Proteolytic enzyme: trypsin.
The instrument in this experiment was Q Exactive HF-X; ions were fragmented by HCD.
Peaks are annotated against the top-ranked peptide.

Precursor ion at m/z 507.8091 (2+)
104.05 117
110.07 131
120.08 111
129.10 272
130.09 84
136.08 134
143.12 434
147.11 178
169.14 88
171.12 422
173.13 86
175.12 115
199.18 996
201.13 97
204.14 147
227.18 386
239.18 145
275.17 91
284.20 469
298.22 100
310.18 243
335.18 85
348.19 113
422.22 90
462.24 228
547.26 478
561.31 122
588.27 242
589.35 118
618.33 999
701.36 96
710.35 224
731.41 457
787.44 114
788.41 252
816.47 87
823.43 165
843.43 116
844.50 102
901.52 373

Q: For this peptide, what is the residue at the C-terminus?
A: It is lysine (K).

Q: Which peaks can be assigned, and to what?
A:
129.10,y1-H2O
130.09,y1-NH3
143.12,a2
147.11,y1
171.12,b2
199.18,int LI-CO
204.14,y2
227.18,int LI
284.20,b3
348.19,y4
462.24,y5
561.31,y6
618.33,y7
731.41,y8
844.50,y9
901.52,y10

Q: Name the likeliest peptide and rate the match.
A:
1. IGLIGVNGSGK: 98%

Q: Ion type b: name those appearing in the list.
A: b2 and b3.

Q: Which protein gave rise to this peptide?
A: ABC-F family ATP-binding cassette domain-containing protein (KII88_07910, A0AB35G1C3, Leuconostoc gelidum), residues 32 to 42; number of other genes with the same peptide: 4.